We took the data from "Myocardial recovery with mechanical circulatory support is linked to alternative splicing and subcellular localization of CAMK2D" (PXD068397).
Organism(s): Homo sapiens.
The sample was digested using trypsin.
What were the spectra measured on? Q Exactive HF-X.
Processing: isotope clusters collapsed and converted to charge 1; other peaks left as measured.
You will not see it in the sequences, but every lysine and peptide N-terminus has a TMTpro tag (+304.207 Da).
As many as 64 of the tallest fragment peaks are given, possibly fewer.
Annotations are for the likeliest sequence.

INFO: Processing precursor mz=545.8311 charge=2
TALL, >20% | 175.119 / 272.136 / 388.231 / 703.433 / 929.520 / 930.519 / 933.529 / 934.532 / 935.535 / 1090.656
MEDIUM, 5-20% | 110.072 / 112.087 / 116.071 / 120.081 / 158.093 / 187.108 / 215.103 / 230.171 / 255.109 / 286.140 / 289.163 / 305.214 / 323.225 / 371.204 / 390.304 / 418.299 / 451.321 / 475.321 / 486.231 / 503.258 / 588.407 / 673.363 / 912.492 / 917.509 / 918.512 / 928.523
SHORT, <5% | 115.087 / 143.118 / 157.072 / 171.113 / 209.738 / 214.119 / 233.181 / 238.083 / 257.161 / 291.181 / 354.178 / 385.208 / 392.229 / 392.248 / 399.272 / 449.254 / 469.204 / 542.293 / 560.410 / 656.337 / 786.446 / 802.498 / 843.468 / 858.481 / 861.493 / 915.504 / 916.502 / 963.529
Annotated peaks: y1 = 175.119; y2 = 289.163; y3 = 388.231; y4 = 503.258; y6 = 673.363; b1 = 418.299; b2 = 475.321; b3 = 588.407; b4 = 703.433; b5 = 802.498; y1-NH3 = 158.093; y2-NH3 = 272.136; y3-NH3 = 371.204; y4-NH3 = 486.231; y6-NH3 = 656.337; a1 = 390.304; a3 = 560.410; prec = 1090.656; int. GI-CO = 143.118; int. GI = 171.113; int. DV-CO = 187.108; int. VN = 214.119; int. DV = 215.103; int. GID = 286.140; int. GIDV = 385.208; immonium R-NH3 = 112.087; cleaved tag = 305.214
Possible identities:
1. LGIDVNR (0.98)
Mods: only the fixed ones | Calculated monoisotopic mass: 1089.6467 Da | Precursor mass error: +0.9 ppm | Share of listed intensity explained: 54% | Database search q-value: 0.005 | From protein: Striatin-interacting protein 2 (STRIP2, Q9ULQ0) | Location: 559-565 | Taxon: Homo sapiens | Order not fixed by the main ion series: none